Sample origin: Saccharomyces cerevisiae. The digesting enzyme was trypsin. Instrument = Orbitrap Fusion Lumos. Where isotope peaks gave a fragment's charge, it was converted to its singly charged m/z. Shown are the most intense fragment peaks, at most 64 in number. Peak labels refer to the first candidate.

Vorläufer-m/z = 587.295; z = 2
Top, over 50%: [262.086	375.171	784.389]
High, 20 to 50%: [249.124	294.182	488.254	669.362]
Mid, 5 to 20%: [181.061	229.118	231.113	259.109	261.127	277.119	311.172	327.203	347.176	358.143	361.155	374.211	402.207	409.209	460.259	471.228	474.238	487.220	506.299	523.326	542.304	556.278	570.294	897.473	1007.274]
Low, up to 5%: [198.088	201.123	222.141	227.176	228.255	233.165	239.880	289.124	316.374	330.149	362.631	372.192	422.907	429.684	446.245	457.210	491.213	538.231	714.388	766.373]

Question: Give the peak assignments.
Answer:
784.389	y_6
669.362	y_5
294.182	y_2
249.124	a_2
897.473	y_7
556.278	y_4
409.209	y_3
487.220	b_4-H2O
277.119	b_2
259.109	b_2-H2O
766.373	y_6-H2O
491.213	int DLFD
372.192	b_3-H2O

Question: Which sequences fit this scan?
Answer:
#1 EFIDLFDFK (very strong, 99%)

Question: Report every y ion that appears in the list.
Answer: y2, y3, y4, y5, y6 and y7.

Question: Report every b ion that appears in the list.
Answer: b2.